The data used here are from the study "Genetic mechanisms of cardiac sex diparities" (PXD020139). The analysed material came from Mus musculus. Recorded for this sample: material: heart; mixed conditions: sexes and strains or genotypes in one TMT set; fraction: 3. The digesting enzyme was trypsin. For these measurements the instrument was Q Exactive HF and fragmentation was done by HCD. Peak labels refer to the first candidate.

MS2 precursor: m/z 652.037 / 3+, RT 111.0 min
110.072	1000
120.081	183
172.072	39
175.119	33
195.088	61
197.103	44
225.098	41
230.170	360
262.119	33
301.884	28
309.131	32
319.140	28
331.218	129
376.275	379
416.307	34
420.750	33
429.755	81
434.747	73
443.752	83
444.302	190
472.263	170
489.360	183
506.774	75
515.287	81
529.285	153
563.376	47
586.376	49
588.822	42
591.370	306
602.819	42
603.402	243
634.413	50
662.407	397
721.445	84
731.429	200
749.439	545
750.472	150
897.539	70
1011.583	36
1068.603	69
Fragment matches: 110.072 imm. H | 749.439 b5 | 662.407 b4 | 376.275 y1 | 230.170 intact tag | 591.370 b3 | 603.402 y3 | 731.429 b5-H2O | 444.302 b2 | 120.081 imm. F | 489.360 y2 | 472.263 b7^2 | 529.285 b8^2 | 750.472 y4 | 331.218 b1 | 721.445 a5 | 443.752 b6^2 | 434.747 b6-H2O^2 | 897.539 y5 | 1068.603 y7 | 195.088 int. HG | 634.413 a4 | 586.376 y3-NH3 | 563.376 a3 | 197.103 int. SH-CO | 602.819 b9^2 | 225.098 int. SH | 172.072 int. GN | 1011.583 y6 | 416.307 a2 | 262.119 int. NF | 309.131 int. HGN | 319.140 int. GNF
Candidate: (tmt)-TIFASHGNFFNIK(tmt)
Posterior probability: 99%
Molecular formula: C87[13C]8H142N20[15N]2O22
Theoretical neutral mass: 1953.0878 Da
Intensity explained: 94%
Bond coverage: 12 of 12
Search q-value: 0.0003
From protein: Fat storage-inducing transmembrane protein 1 (Fitm1, Q91V79)
Location: 78-90
Species: Mus musculus
Measured neutral mass: 1953.089 Da
Order taken from the database: none